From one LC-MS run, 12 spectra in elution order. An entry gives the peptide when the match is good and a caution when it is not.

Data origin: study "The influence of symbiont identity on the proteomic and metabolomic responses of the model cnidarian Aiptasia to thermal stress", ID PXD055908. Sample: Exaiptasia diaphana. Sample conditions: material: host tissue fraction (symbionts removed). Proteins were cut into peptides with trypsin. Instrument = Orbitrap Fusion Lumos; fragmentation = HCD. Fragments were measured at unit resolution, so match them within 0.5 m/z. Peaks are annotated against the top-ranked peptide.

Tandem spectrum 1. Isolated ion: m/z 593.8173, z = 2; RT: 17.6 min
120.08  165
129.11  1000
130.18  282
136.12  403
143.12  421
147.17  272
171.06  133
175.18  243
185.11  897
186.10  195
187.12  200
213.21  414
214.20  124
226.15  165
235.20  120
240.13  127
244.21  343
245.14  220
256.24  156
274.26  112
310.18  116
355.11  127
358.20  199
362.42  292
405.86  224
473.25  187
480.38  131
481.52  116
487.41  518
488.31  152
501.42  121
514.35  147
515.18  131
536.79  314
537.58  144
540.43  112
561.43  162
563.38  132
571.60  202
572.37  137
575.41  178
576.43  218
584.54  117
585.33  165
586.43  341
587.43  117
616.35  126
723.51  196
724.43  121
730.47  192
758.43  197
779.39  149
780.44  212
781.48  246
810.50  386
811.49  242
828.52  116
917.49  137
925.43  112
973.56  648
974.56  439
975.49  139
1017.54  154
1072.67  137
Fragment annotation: 129.11 -> y1-H2O, 136.12 -> immonium Y, 147.17 -> y1, 185.11 -> a2, 213.21 -> b2, 226.15 -> y2-H2O, 244.21 -> y2, 358.20 -> y3 or b3-H2O, 362.42 -> y6^2+, 405.86 -> y7^2+ or b7-H2O^2+, 473.25 -> y4, 487.41 -> y8^2+, 536.79 -> y9^2+, 584.54 -> parent-H2O^2+, 586.43 -> y5, 587.43 -> y5 isotope, 723.51 -> y6, 810.50 -> y7, 811.49 -> y7 isotope, 828.52 -> b7, 925.43 -> b8-NH3, 973.56 -> y8, 974.56 -> y8 isotope, 1072.67 -> y9
Peptide: IVYSHLDNPK as its M+1 isotope
Estimated confidence: 0.99
Competing matches: none close
Cleavages seen: 9 of 9 | Protein match: Aconitate hydratase, mitochondrial (A0A913X5C2)

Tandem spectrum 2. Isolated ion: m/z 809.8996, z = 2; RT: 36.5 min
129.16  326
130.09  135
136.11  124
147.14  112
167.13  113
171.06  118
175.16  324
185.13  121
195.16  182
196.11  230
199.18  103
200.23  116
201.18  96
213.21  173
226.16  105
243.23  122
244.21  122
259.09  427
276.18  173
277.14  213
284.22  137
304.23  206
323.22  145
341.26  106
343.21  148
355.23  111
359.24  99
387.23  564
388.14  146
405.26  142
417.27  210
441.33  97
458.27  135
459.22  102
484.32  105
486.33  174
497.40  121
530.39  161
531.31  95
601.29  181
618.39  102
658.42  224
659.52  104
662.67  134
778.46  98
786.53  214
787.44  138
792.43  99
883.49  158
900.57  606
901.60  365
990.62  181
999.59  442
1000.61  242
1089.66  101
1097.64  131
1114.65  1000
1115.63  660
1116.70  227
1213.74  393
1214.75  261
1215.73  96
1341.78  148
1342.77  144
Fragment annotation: 175.16 -> y1, 259.09 -> b2-H2O, 277.14 -> b2, 304.23 -> y2, 387.23 -> b3-H2O, 405.26 -> b3, 417.27 -> y3, 486.33 -> b4-H2O, 530.39 -> y4, 601.29 -> b5-H2O, 658.42 -> y5, 659.52 -> y5 isotope, 786.53 -> y6, 787.44 -> y6 isotope, 883.49 -> y7-NH3, 900.57 -> y7, 901.60 -> y7 isotope, 999.59 -> y8, 1000.61 -> y8 isotope, 1097.64 -> y9-NH3, 1114.65 -> y9, 1115.63 -> y9 isotope, 1213.74 -> y10, 1214.75 -> y10 isotope, 1341.78 -> y11, 1342.77 -> y11 isotope
Peptide: EM(+15.99)QVDVNQQLIER as its M+1 isotope
Estimated confidence: 0.99
Competing matches: none close
Cleavages seen: 11 of 12 | Protein match: Uncharacterized protein (A0A913Y5D4)

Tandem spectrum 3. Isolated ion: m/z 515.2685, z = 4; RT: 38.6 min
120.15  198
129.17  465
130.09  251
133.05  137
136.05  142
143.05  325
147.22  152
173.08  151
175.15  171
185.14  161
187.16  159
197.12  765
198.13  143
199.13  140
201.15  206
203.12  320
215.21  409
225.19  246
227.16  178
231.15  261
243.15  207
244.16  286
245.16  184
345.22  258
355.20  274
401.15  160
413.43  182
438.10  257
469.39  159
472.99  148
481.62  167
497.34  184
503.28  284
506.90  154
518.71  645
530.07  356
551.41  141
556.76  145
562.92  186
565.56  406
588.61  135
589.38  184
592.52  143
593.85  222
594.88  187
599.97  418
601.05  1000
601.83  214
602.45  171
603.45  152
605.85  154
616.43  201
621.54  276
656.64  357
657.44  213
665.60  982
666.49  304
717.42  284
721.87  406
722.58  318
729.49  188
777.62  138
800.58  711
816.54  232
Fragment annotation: 175.15 -> y1, 215.21 -> a2, 225.19 -> b2-H2O, 243.15 -> b2, 345.22 -> y3, 472.99 -> y8^2+, 530.07 -> y9^2+, 565.56 -> y10^2+, 589.38 -> y5, 601.05 -> y11^2+, 621.54 -> b11^2+, 665.60 -> y12^2+, 717.42 -> y6, 721.87 -> y13^2+, 816.54 -> y7
Peptide: ELEDQLEAANKVKEDGLR as its M+1 isotope
Estimated confidence: 0.99
Competing matches: none close
Cleavages seen: 12 of 17 | Protein match: Uncharacterized protein (A0A913XA20)

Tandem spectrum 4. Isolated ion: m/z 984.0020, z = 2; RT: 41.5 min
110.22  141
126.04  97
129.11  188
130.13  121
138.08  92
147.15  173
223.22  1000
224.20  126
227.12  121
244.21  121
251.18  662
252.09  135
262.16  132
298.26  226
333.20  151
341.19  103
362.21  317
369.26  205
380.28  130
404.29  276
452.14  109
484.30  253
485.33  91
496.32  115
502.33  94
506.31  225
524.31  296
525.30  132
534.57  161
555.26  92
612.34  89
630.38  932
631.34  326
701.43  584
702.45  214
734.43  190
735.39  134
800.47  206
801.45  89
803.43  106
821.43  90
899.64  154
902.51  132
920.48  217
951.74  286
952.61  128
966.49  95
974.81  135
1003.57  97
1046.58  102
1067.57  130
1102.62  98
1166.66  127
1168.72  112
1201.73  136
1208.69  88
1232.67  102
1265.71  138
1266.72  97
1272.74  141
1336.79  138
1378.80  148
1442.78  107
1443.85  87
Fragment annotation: 129.11 -> y1-H2O, 147.15 -> y1, 223.22 -> a2, 244.21 -> y2-H2O, 251.18 -> b2, 262.16 -> y2, 333.20 -> y3, 362.21 -> b3-H2O, 380.28 -> b3, 404.29 -> y4, 496.32 -> a5, 506.31 -> b5-H2O, 524.31 -> b5, 525.30 -> b5 isotope, 612.34 -> y6-H2O, 630.38 -> y6, 631.34 -> y6 isotope, 701.43 -> y7, 702.45 -> y7 isotope, 734.43 -> b7, 800.47 -> y8, 801.45 -> y8 isotope, 803.43 -> b8-H2O, 821.43 -> b8, 899.64 -> y9, 902.51 -> b9-H2O, 920.48 -> b9, 974.81 -> parent-H2O^2+, 1046.58 -> y10, 1067.57 -> b10, 1166.66 -> b11, 1232.67 -> y12, 1265.71 -> b12, 1266.72 -> b12 isotope, 1336.79 -> b13, 1442.78 -> y14, 1443.85 -> y14 isotope
Peptide: HIEGSPISVM(+15.99)VVAPEAADK as its M+1 isotope
Estimated confidence: 0.99
Competing matches: none close
Cleavages seen: 14 of 18 | Protein match: Calponin-homology (CH) domain-containing protein (A0A913WYH0)

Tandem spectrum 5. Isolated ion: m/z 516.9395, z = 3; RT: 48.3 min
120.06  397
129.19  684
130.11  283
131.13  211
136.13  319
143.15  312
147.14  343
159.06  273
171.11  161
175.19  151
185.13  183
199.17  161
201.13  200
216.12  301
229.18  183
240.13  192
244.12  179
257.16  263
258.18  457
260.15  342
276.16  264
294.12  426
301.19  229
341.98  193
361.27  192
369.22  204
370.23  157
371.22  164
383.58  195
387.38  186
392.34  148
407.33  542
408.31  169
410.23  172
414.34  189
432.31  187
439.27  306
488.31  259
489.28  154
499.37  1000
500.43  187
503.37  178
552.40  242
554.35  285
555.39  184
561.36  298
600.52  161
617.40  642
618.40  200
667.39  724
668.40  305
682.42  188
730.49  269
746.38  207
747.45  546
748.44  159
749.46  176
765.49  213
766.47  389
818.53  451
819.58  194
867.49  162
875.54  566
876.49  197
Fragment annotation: 120.06 -> immonium F, 129.19 -> y1-H2O, 136.13 -> immonium Y, 147.14 -> y1, 276.16 -> y2, 294.12 -> b2, 341.98 -> b5^2+, 392.34 -> b6^2+, 407.33 -> b3, 408.31 -> b3 isotope, 439.27 -> y3, 499.37 -> b8^2+, 552.40 -> y4, 554.35 -> b4, 667.39 -> y5, 668.40 -> y5 isotope, 682.42 -> b5, 749.46 -> y6-NH3, 766.47 -> y6, 867.49 -> y7
Peptide: VH(+57.02)IFQTVDLYEK
Estimated confidence: 0.40
Competing matches: (+57.02)-VHIFQTVDLYEK (prob. 0.35); another sequence or form (prob. 0.25)
The site of the modification is ambiguous.

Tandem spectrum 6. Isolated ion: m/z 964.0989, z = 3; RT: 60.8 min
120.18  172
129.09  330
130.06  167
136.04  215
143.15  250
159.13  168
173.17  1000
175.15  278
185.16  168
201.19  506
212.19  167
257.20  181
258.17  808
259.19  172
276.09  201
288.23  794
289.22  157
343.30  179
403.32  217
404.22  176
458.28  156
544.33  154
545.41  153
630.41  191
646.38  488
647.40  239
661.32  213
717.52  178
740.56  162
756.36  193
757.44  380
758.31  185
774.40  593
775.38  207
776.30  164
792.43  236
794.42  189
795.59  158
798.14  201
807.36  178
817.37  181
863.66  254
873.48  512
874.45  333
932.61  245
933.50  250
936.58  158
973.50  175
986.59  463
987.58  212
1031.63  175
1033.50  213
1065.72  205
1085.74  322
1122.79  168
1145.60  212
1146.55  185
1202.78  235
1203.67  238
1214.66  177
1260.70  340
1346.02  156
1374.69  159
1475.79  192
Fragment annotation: 173.17 -> a2, 175.15 -> y1, 201.19 -> b2, 258.17 -> b3, 288.23 -> y2, 343.30 -> a4, 403.32 -> y3, 458.28 -> a5, 646.38 -> y6 or b6, 756.36 -> y7-H2O, 757.44 -> y7-NH3, 774.40 -> y7, 775.38 -> y7 isotope, 798.14 -> y14-H2O^2+, 807.36 -> y14^2+, 863.66 -> y15^2+, 873.48 -> y8, 874.45 -> y8 isotope, 986.59 -> y9, 987.58 -> y9 isotope, 1085.74 -> y10, 1122.79 -> y19^2+ or b19^2+, 1202.78 -> y20^2+, 1214.66 -> y11, 1374.69 -> y12, 1475.79 -> y13
Peptide: SLGLDC(+57.02)DC(+57.02)QDLHTC(+57.02)EVLVQGADDLR as its M+1 isotope
Estimated confidence: 0.99
Competing matches: none close
Cleavages seen: 15 of 24 | Protein match: Glutathione S-transferase (A0A913XKE0)

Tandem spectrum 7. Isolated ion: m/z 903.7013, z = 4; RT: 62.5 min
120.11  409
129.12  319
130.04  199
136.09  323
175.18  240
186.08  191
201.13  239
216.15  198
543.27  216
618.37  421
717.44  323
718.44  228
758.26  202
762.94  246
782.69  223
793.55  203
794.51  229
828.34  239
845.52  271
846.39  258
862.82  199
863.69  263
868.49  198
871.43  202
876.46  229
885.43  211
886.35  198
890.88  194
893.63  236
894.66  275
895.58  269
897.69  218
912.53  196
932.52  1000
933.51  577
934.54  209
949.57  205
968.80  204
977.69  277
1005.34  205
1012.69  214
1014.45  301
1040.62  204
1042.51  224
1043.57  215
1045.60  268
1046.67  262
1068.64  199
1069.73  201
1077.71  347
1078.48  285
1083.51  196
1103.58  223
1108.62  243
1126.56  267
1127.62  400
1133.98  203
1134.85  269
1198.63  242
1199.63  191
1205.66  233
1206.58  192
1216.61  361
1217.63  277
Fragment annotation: 136.09 -> immonium Y, 175.18 -> y1, 618.37 -> y5, 717.44 -> y6, 845.52 -> y7, 893.63 -> y16^2+, 932.52 -> y8, 933.51 -> y8 isotope, 977.69 -> b17^2+, 1042.51 -> b10, 1045.60 -> y9, 1068.64 -> b19-H2O^2+, 1077.71 -> b19^2+, 1133.98 -> b20^2+, 1205.66 -> b11, 1206.58 -> b11 isotope, 1216.61 -> y11, 1217.63 -> y11 isotope
Peptide: SPGSDKEIDIYDKYLTQAEIQGNISQVNDTIR as its M+1 isotope
Estimated confidence: 0.98
Competing matches: none close
Cleavages seen: 13 of 31

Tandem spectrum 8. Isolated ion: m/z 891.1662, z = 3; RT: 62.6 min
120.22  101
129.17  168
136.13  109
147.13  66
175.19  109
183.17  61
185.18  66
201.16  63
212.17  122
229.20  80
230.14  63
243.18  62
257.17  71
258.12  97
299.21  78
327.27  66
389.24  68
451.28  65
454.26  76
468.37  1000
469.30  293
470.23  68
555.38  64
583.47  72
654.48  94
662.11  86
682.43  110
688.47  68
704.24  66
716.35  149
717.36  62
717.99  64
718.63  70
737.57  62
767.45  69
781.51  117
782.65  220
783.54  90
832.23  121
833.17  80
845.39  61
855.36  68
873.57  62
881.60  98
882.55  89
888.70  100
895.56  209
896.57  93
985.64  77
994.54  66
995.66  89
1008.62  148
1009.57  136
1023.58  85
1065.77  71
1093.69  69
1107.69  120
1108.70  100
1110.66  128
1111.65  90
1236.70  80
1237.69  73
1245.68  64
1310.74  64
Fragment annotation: 129.17 -> b2^2+, 175.19 -> y1, 229.20 -> a2, 451.28 -> y4-NH3, 468.37 -> y4, 469.30 -> y4 isotope, 583.47 -> y5, 682.43 -> y6, 717.99 -> b14^2+, 781.51 -> y7, 782.65 -> b15^2+, 832.23 -> b16^2+, 888.70 -> b17^2+, 895.56 -> y8, 896.57 -> y8 isotope, 1008.62 -> y9, 1023.58 -> b10, 1107.69 -> y10, 1108.70 -> y10 isotope, 1110.66 -> b11, 1111.65 -> b11 isotope, 1236.70 -> y11, 1237.69 -> y11 isotope
Peptide: KKPGDLGVDISPNIEVLNVVDPPVR as its M+1 isotope
Estimated confidence: 0.98
Competing matches: none close
Cleavages seen: 12 of 24 | Protein match: Electron transfer flavoprotein subunit beta (A0A913XH80)

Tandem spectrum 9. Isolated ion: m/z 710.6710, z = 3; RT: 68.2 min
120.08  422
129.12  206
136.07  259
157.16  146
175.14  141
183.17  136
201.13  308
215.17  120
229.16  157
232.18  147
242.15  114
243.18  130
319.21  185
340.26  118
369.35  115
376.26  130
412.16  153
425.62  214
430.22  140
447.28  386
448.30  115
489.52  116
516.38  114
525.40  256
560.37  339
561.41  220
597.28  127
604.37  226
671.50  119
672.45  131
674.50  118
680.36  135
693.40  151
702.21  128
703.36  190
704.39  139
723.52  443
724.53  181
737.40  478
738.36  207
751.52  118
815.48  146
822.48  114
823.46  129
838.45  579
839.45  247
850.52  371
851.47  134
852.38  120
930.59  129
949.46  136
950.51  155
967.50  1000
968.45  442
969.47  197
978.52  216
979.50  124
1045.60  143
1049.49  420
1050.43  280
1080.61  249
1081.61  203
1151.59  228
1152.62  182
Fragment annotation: 120.08 -> immonium F, 136.07 -> immonium Y, 157.16 -> y1-H2O, 175.14 -> y1, 215.17 -> y2-NH3, 232.18 -> y2, 319.21 -> y3, 369.35 -> b6^2+, 376.26 -> a3, 430.22 -> y4-NH3, 447.28 -> y4, 448.30 -> y4 isotope, 516.38 -> b9-H2O^2+, 525.40 -> b9^2+, 560.37 -> y5, 680.36 -> b5, 723.52 -> y6, 724.53 -> y6 isotope, 737.40 -> b6, 738.36 -> b6 isotope, 838.45 -> y7, 839.45 -> y7 isotope, 850.52 -> b7, 851.47 -> b7 isotope, 949.46 -> b16^2+ or y8-H2O, 950.51 -> y8-NH3 or a8, 967.50 -> y8, 968.45 -> y8 isotope, 978.52 -> b8, 979.50 -> b8 isotope, 1049.49 -> b9, 1050.43 -> b9 isotope, 1080.61 -> y9, 1081.61 -> y9 isotope, 1151.59 -> y10, 1152.62 -> y10 isotope
Peptide: KC(+57.02)DFEGLQAIEDYLQSGR as its M+1 isotope
Estimated confidence: 0.99
Competing matches: none close
Cleavages seen: 13 of 17 | Protein match: GST C-terminal domain-containing protein (A0A913XX41)

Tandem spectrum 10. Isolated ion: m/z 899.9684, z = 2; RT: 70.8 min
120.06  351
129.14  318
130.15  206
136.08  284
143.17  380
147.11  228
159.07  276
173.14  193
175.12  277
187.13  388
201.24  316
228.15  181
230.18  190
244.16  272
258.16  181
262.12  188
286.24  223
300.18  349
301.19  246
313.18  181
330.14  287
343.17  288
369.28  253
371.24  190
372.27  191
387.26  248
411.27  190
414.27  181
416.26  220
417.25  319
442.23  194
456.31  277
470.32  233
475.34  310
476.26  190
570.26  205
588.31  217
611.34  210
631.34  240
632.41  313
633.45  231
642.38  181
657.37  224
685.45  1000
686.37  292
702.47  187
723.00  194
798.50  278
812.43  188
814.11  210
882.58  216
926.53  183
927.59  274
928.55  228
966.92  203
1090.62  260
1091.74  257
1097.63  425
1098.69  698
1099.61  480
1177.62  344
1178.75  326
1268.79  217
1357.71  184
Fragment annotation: 120.06 -> immonium F, 129.14 -> y1-H2O, 136.08 -> immonium Y, 147.11 -> y1, 159.07 -> a2, 187.13 -> b2, 300.18 -> b3, 369.28 -> b4-H2O, 371.24 -> y3-NH3, 387.26 -> b4, 456.31 -> b5-H2O, 475.34 -> y4, 588.31 -> y5, 685.45 -> y6, 686.37 -> y6 isotope, 798.50 -> y7, 927.59 -> y8, 1090.62 -> y9, 1177.62 -> y10
Peptide: DALSSFSYELPISQLK as its M+1 isotope
Estimated confidence: 0.99
Competing matches: none close
Cleavages seen: 11 of 15

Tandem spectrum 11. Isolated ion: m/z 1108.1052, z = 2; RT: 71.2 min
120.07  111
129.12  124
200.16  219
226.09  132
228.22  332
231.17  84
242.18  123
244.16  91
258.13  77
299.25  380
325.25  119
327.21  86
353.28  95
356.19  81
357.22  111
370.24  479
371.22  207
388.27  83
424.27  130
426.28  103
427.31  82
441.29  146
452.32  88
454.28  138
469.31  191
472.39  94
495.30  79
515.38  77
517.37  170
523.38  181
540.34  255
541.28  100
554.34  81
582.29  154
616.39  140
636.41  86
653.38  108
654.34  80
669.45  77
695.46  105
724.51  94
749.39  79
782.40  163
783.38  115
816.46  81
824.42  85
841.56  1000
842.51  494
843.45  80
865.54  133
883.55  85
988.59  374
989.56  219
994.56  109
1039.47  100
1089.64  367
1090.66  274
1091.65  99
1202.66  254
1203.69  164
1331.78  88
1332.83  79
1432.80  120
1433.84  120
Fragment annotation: 120.07 -> immonium F, 129.12 -> y1-H2O, 200.16 -> a2, 228.22 -> b2, 242.18 -> y2-H2O, 299.25 -> b3, 353.28 -> b4-NH3, 370.24 -> b4, 388.27 -> y3, 441.29 -> a5, 452.32 -> b5-NH3, 469.31 -> b5, 517.37 -> y4, 523.38 -> b6-NH3, 540.34 -> b6, 541.28 -> b6 isotope, 616.39 -> y5, 636.41 -> b7-NH3, 653.38 -> b7, 782.40 -> b8, 824.42 -> y7-NH3, 841.56 -> y7, 842.51 -> y7 isotope, 865.54 -> b9-H2O, 883.55 -> b9, 988.59 -> y8, 989.56 -> y8 isotope, 994.56 -> b10-H2O, 1089.64 -> y9, 1090.66 -> y9 isotope, 1202.66 -> y10, 1203.69 -> y10 isotope, 1331.78 -> y11, 1332.83 -> y11 isotope, 1432.80 -> y12, 1433.84 -> y12 isotope
Peptide: NIAAVALETEITFPQVEQLK as its M+1 isotope
Estimated confidence: 0.99
Competing matches: none close
Cleavages seen: 15 of 19 | Protein match: 60S acidic ribosomal protein P0 (A0A913WWW9)

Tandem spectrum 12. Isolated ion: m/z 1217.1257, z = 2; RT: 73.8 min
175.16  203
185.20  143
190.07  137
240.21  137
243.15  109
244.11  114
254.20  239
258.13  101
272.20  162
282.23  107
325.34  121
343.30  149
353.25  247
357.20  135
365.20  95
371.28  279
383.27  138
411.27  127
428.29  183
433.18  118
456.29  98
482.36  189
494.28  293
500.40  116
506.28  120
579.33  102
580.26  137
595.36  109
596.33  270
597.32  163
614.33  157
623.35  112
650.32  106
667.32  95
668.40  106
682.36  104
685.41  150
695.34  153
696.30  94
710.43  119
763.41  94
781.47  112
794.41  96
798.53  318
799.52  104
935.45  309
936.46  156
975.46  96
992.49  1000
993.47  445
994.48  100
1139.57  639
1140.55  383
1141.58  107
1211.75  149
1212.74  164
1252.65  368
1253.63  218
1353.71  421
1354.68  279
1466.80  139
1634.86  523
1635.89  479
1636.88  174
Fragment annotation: 175.16 -> y1, 185.20 -> b2, 244.11 -> a3, 254.20 -> b3-H2O, 272.20 -> b3, 343.30 -> a4, 353.25 -> b4-H2O, 371.28 -> b4, 456.29 -> a5, 494.28 -> y4, 595.36 -> b6-H2O, 623.35 -> y5, 710.43 -> b7-NH3, 781.47 -> b8-NH3, 798.53 -> b8, 799.52 -> b8 isotope, 935.45 -> y8, 936.46 -> y8 isotope, 975.46 -> y9-NH3, 992.49 -> y9, 993.47 -> y9 isotope, 1139.57 -> y10, 1140.55 -> y10 isotope, 1252.65 -> y11, 1253.63 -> y11 isotope, 1353.71 -> y12, 1354.68 -> y12 isotope, 1466.80 -> y13, 1634.86 -> y15, 1635.89 -> y15 isotope
Peptide: IASVLENAPALTLFGPTNEGFDR as its M+1 isotope
Estimated confidence: 0.95
Competing matches: none close
Cleavages seen: 13 of 22 | Protein match: FAS1 domain-containing protein (A0A913XT28)